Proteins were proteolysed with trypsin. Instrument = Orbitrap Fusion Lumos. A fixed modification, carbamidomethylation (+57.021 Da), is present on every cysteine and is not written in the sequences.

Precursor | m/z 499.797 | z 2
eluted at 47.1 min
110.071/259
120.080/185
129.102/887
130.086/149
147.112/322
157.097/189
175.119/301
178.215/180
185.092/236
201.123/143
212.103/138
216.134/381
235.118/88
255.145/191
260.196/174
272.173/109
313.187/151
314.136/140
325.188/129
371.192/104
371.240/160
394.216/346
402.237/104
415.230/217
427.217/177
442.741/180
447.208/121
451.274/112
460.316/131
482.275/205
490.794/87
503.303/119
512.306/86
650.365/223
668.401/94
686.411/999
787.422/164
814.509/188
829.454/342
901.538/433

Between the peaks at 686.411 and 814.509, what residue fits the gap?
Here the gap is 128.098, a match for lysine (K) with its residue mass of 128.095.

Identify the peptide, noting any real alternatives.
{"PSKPESILK": "firm"}

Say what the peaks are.
y(1)-H2O+ 129.102 | y(1)-NH3+ 130.086 | y(1)+ 147.112 | a(2)+ 157.097 | b(2)+ 185.092 | y(2)+ 260.196 | b(3)+ 313.187 | internal PES 314.136 | internal PESI 427.217 | y(8)++ 451.274 | y(4)+ 460.316 | parent-H2O++ 490.794 | y(6)-H2O+ 668.401 | y(6)+ 686.411 | y(7)+ 814.509 | y(8)+ 901.538

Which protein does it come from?
LRP chaperone MESD (MESD, Q14696), residues 98 to 106.